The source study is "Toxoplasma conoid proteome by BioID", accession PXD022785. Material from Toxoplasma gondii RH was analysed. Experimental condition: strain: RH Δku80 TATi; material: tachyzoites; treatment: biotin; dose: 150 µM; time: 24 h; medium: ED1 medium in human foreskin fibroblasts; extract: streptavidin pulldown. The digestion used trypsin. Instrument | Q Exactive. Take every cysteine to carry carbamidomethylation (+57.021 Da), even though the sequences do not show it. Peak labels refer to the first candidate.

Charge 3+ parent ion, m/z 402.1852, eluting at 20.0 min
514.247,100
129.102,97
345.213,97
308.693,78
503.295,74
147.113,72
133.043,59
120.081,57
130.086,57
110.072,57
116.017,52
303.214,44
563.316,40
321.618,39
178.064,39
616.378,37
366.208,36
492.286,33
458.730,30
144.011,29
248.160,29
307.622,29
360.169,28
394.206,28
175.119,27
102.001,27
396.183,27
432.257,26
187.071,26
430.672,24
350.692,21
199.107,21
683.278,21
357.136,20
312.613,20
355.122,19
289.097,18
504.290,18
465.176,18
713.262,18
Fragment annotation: {"110.072": "immonium H", "120.081": "immonium F", "129.102": "y1-H2O", "130.086": "y1-NH3", "133.043": "a1", "147.113": "y1", "199.107": "internal-PT", "248.160": "y2", "289.097": "b2", "312.613": "b5-H2O++", "321.618": "b5++", "345.213": "y3", "350.692": "y6++", "357.136": "b6++", "394.206": "y7++", "396.183": "p-H2O+++", "430.672": "b7++", "458.730": "y8++", "492.286": "y4", "514.247": "y9-NH3++", "563.316": "y5", "713.262": "b6"}
Top hit: CQESHAFPTK
Conf.: 99%
Mods: only the fixed ones; Backbone bonds with an ion: 8 of 9; Protein: Putative transmembrane protein (BN1205_013530, A0A125YPD9); Residues: 92-101; Species: Toxoplasma gondii; Neutral mass: 1203.534 Da; Residues the ladder does not order: C1-Q2